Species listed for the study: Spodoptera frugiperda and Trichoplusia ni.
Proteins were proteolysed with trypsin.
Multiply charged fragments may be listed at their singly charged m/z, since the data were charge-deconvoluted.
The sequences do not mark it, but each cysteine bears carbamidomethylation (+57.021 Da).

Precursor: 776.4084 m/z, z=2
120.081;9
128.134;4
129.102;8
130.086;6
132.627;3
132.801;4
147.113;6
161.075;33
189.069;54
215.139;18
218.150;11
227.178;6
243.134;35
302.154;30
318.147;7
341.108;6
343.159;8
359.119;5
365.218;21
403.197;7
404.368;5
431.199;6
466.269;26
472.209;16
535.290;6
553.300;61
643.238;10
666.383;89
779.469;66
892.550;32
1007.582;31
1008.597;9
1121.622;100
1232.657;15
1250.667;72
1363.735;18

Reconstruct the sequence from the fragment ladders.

The precursor sits at m/z 776.4084 with charge 2+, so the neutral mass is 1550.802 Da.

Take water plus a proton (19.018) as the start and read the y series from the C-terminus:
y1 147.113: +128.095 = K
y2 218.150: +71.037 = A
y3 365.218: +147.068 = F
y4 466.269: +101.051 = T
y5 553.300: +87.031 = S
y6 666.383: +113.083 = L/I
y7 779.469: +113.086 = L/I
y8 892.550: +113.081 = L/I
y9 1007.582: +115.032 = D
y10 1121.622: +114.040 = N
y11 1250.667: +129.045 = E
y12 1363.735: +113.068 = L/I
Intact peptide (MH+) less the final y ion: 188.07 = a gap consistent with G + M, or S + T

The b series is read from the N-terminus and starts from a proton (1.007):
b2 189.069: +188.062 = a gap consistent with G + M, or S + T
b3 302.154: +113.085 = L/I
b4 431.199: +129.045 = E

Result: {188.062}LENDLLLSTFAK, incomplete where a mass is shown. I and L are not distinguished.

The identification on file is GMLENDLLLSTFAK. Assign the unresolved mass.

- GM: calculated 188.062, observed 188.062
Its calculated mass is 1550.801 Da, and the precursor gives 1550.802.

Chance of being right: 99%
Peak identities: 120.081 F immonium; 129.102 y_1-H2O; 130.086 y_1-NH3; 147.113 y_1; 161.075 a_2; 189.069 b_2; 215.139 LE-CO internal; 218.150 y_2; 227.178 LL internal; 243.134 LE internal; 302.154 b_3; 341.108 END-H2O internal; 343.159 NDL internal; 359.119 END internal; 365.218 y_3; 431.199 b_4; 466.269 y_4; 535.290 y_5-H2O; 553.300 y_5; 643.238 b_6-NH3; 666.383 y_6; 779.469 y_7; 892.550 y_8; 1007.582 y_9; 1121.622 y_10; 1232.657 y_11-H2O; 1250.667 y_11; 1363.735 y_12